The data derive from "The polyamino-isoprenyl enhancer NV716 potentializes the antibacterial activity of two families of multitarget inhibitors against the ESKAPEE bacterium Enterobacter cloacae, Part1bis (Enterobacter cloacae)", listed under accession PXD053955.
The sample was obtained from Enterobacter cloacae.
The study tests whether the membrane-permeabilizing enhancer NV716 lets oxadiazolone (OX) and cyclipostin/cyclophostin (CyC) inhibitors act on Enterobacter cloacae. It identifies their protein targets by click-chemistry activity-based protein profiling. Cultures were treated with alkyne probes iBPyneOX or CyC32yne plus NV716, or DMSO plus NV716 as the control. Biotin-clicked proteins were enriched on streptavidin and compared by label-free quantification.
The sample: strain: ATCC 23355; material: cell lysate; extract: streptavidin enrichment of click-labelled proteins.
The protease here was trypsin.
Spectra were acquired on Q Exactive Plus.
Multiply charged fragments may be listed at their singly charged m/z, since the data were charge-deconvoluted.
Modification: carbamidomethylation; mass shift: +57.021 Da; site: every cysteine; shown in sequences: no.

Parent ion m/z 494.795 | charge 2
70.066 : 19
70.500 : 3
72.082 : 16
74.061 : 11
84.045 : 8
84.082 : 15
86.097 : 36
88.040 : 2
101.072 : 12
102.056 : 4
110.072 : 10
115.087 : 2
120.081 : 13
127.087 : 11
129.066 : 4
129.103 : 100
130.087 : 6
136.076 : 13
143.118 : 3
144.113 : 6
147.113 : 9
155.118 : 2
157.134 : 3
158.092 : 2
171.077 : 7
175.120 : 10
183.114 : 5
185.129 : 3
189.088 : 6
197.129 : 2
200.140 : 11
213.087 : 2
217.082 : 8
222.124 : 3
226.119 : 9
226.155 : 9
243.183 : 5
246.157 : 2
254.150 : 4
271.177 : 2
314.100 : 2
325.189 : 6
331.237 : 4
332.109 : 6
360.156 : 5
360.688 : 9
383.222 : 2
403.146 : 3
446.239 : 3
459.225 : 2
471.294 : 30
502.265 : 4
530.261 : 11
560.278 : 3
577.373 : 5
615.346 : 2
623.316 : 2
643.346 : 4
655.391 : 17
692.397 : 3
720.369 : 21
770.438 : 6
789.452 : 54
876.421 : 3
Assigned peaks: [(147.113, "y1 +K"), (331.237, "y3 +AL"), (577.373, "y5 +FV"), (692.397, "y6 +D"), (789.452, "y7 +P"), (200.140, "b2 +AK"), (129.103, "y1-18"), (130.087, "y1-17"), (183.114, "b2-17"), (360.156, "internal PDF"), (459.225, "internal PDFV"), (530.261, "internal PDFVA"), (643.346, "internal PDFVAL"), (70.066, "imm. P"), (72.082, "imm. V"), (84.082, "imm. K-17"), (86.097, "imm. L/I"), (88.040, "imm. D"), (120.081, "imm. F")]
Proposed sequence: AKPDFVALK, 98%
Mods: none
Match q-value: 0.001
Observed mass: 987.575 Da
Order taken from the database: A1-K2, F5-V6, A7-L8